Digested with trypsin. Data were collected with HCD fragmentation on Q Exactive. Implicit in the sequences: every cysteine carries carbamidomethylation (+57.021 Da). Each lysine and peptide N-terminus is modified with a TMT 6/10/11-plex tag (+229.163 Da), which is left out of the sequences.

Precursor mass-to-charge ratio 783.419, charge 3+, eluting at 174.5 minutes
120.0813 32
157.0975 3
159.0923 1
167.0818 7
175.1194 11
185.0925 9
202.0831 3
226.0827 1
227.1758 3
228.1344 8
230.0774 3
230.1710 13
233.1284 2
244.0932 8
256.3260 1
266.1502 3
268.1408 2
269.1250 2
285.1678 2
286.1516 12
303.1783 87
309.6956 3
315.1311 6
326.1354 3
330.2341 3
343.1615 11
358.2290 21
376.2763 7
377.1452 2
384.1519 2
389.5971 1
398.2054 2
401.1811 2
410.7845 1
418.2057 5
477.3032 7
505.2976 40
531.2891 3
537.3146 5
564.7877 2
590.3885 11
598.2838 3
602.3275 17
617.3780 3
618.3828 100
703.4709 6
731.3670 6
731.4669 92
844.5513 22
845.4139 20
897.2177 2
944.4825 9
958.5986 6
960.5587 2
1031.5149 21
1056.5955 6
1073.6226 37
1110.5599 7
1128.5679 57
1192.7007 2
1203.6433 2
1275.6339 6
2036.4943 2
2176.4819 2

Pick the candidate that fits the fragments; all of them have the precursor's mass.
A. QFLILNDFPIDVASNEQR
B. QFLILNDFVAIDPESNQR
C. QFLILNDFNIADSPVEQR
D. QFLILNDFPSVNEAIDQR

The peptide is QFLILNDFPSVNEAIDQR (D). Matched b and y ions stand at 13 for A, 12 for B, 14 for C and 20 for D.

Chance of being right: 0.99
Marked peaks:
* 175.1194 = y_1+
* 303.1783 = y_2+
* 418.2057 = y_3+
* 531.2891 = y_4+
* 266.1502 = y_4++
* 602.3275 = y_5+
* 731.3670 = y_6+
* 845.4139 = y_7+
* 944.4825 = y_8+
* 1031.5149 = y_9+
* 1128.5679 = y_10+
* 564.7877 = y_10++
* 1275.6339 = y_11+
* 358.2290 = b_1+
* 505.2976 = b_2+
* 618.3828 = b_3+
* 731.4669 = b_4+
* 844.5513 = b_5+
* 958.5986 = b_6+
* 1073.6226 = b_7+
* 285.1678 = y_2-H2O+
* 286.1516 = y_2-NH3+
* 401.1811 = y_3-NH3+
* 1110.5599 = y_10-H2O+
* 1056.5955 = b_7-NH3+
* 330.2341 = a_1+
* 477.3032 = a_2+
* 590.3885 = a_3+
* 703.4709 = a_4+
* 157.0975 = PS-CO internal
* 167.0818 = PS-H2O internal
* 185.0925 = PS internal
* 202.0831 = ND-CO internal
* 226.0827 = NE-H2O internal
* 227.1758 = LI internal
* 228.1344 = LN internal
* 230.0774 = ND internal
* 244.0932 = NE internal
* 315.1311 = NEA internal
* 343.1615 = LND internal
* 377.1452 = NDF internal
* 398.2054 = PSVN internal
* 598.2838 = PSVNEA internal
* 120.0813 = imm F
* 230.1710 = intact tag